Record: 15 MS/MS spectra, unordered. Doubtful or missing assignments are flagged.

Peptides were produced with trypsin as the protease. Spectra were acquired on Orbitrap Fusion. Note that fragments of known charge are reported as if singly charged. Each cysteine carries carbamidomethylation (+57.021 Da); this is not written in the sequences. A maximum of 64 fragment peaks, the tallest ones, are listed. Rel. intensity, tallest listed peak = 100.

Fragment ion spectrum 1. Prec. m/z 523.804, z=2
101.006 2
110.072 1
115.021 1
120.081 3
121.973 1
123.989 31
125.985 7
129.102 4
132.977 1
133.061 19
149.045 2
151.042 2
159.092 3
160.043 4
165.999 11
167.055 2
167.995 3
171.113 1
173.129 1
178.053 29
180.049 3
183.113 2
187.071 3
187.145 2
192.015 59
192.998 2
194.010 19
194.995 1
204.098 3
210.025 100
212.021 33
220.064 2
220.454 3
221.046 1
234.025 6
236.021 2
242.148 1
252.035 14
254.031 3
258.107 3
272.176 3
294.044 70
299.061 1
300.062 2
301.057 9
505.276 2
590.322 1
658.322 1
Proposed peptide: none found
Observed mass: 1045.593 Da

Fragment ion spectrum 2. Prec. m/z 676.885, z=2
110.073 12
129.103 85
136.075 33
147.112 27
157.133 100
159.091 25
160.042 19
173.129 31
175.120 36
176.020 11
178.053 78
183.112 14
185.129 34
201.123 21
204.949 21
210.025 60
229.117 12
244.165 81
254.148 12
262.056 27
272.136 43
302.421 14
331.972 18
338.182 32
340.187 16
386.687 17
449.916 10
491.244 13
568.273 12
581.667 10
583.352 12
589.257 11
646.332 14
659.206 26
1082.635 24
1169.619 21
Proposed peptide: no reliable match
Observed mass: 1351.755 Da

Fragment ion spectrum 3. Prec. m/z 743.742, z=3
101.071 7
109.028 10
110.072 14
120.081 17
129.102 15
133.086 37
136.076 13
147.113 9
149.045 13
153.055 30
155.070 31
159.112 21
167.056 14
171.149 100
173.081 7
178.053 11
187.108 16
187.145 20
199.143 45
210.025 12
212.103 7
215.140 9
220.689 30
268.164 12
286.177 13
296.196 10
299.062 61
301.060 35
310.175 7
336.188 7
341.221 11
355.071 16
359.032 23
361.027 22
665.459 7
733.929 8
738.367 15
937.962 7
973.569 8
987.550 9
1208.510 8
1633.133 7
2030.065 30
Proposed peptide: not identified
Observed mass: 2228.204 Da

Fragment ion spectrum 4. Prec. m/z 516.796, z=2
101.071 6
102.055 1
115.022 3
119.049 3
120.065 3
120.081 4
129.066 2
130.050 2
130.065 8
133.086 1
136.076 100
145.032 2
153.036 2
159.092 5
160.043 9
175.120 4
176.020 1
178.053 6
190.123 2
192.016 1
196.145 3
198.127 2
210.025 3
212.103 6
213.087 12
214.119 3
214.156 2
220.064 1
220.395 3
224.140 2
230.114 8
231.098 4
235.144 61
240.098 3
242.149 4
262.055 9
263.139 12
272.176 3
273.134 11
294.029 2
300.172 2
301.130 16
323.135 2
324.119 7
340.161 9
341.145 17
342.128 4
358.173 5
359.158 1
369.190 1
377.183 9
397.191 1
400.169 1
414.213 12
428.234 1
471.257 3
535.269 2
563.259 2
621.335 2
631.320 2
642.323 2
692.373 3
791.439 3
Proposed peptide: QLVAFIADR, 40% / QLIGFIADR, 5%
Observed mass: 1031.577 Da
Ion assignments for the leading candidate:
m/z 101.071: a1
m/z 120.081: imm F
m/z 175.120: y1
m/z 214.156: a2
m/z 224.140: b2-H2O
m/z 242.149: b2
m/z 621.335: y5
m/z 692.373: y6
m/z 791.439: y7

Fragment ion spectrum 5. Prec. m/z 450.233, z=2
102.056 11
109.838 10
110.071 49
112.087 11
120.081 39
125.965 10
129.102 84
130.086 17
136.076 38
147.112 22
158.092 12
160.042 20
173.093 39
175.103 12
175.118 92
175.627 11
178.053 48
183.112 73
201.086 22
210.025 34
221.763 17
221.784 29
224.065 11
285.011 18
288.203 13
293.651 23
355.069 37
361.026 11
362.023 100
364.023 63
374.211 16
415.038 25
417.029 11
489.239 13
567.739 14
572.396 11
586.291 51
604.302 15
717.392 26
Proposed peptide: EALPDAQR, 85%
Calculated mass: 898.4508 Da | Bonds covered: 5 of 7 | Observed mass: 898.451 Da
Ion assignments:
m/z 102.056: a1
m/z 112.087: imm R-NH3
m/z 158.092: y1-NH3
m/z 173.093: a2
m/z 175.118: y1
m/z 201.086: b2
m/z 293.651: y5 2+
m/z 374.211: y3
m/z 489.239: y4
m/z 586.291: y5

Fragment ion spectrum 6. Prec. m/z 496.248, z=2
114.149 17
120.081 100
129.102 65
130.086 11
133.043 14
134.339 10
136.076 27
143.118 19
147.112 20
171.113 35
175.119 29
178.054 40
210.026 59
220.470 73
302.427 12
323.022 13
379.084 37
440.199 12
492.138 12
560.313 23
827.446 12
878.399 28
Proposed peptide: none found
Observed mass: 990.481 Da

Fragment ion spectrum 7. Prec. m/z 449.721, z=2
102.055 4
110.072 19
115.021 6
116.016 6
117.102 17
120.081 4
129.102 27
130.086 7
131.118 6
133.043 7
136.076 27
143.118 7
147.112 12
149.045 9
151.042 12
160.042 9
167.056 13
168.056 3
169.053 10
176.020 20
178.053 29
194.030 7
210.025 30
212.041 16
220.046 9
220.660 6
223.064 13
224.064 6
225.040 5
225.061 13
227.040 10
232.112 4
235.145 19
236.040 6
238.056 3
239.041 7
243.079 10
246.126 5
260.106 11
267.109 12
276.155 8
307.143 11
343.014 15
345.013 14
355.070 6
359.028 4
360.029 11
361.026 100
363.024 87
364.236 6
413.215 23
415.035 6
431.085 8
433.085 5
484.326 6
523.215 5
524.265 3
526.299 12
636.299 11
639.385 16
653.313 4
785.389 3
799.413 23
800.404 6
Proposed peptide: unidentified
Observed mass: 897.427 Da

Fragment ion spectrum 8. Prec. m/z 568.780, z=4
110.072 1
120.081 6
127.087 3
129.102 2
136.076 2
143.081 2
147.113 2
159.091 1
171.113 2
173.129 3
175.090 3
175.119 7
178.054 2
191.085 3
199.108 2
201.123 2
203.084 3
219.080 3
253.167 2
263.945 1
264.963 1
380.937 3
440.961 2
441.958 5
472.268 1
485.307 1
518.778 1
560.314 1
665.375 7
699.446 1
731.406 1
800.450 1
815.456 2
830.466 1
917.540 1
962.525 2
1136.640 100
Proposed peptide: no peptide assigned
Observed mass: 2271.091 Da

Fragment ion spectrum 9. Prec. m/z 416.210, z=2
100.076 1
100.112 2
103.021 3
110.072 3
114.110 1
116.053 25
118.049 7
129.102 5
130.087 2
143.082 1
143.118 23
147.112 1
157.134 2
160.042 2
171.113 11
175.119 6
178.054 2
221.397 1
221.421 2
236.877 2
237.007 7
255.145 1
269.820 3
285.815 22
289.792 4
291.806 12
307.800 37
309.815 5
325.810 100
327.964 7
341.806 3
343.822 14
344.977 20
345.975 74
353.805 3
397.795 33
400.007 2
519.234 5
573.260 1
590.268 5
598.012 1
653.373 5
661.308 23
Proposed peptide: AVAASCPR, 70%
Observed mass: 830.405 Da
Ion assignments:
m/z 143.118: a2
m/z 171.113: b2
m/z 175.119: y1
m/z 255.145: y2-NH3
m/z 519.234: y4
m/z 590.268: y5
m/z 661.308: y6

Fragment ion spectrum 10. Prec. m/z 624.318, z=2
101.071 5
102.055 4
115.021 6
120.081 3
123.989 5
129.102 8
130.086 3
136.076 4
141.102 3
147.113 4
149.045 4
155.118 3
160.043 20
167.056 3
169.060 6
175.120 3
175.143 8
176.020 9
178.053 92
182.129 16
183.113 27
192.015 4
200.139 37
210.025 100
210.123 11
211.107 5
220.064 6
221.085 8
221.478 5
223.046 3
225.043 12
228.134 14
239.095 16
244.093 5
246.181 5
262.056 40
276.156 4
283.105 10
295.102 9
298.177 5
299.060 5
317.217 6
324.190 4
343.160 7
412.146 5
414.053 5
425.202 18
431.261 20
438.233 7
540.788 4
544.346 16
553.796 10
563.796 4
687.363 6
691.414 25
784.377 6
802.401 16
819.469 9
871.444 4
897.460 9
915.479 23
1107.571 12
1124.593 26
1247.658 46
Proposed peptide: unassigned
Observed mass: 1246.621 Da

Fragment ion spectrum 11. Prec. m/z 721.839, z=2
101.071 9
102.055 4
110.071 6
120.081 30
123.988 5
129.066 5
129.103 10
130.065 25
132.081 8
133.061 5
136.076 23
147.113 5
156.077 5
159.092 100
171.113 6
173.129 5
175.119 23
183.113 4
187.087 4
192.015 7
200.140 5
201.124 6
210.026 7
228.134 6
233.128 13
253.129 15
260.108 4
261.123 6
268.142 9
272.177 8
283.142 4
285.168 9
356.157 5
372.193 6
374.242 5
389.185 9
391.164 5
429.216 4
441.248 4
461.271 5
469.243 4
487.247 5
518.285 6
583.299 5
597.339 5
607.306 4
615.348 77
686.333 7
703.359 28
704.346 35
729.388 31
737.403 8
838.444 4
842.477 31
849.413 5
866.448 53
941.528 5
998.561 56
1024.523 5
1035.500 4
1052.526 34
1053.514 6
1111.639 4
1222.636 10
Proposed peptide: none found
Observed mass: 1441.663 Da

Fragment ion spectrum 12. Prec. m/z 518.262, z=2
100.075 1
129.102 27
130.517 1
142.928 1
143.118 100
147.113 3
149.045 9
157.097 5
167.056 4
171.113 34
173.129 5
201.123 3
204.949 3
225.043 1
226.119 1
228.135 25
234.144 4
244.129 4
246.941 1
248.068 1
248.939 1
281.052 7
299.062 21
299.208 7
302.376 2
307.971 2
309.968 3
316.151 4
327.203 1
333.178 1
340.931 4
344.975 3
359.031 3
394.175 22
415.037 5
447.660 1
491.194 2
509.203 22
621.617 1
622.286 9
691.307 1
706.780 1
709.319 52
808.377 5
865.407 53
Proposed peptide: unidentified
Observed mass: 1034.509 Da

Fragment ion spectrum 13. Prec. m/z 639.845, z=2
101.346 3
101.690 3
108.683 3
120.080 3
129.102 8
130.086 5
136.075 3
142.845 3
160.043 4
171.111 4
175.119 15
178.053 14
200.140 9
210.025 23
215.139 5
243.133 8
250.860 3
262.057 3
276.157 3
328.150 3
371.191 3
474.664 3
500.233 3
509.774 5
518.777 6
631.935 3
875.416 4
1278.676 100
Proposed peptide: unassigned
Observed mass: 1277.675 Da

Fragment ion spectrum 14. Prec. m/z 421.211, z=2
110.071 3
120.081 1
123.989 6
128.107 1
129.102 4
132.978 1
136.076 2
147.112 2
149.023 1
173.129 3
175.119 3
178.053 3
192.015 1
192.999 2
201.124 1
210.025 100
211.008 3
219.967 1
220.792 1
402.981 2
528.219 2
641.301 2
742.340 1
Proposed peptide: none found
Observed mass: 840.407 Da

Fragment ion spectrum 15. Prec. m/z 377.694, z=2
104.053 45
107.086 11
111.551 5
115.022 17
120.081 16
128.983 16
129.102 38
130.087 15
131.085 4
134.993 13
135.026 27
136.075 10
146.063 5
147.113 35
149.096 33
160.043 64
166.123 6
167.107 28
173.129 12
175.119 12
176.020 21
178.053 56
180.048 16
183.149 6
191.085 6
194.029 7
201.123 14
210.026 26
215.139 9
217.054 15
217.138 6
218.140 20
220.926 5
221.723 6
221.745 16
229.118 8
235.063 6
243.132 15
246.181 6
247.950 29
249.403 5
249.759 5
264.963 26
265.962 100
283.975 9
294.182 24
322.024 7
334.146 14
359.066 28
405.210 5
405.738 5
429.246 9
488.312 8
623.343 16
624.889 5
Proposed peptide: no confident match
Observed mass: 753.373 Da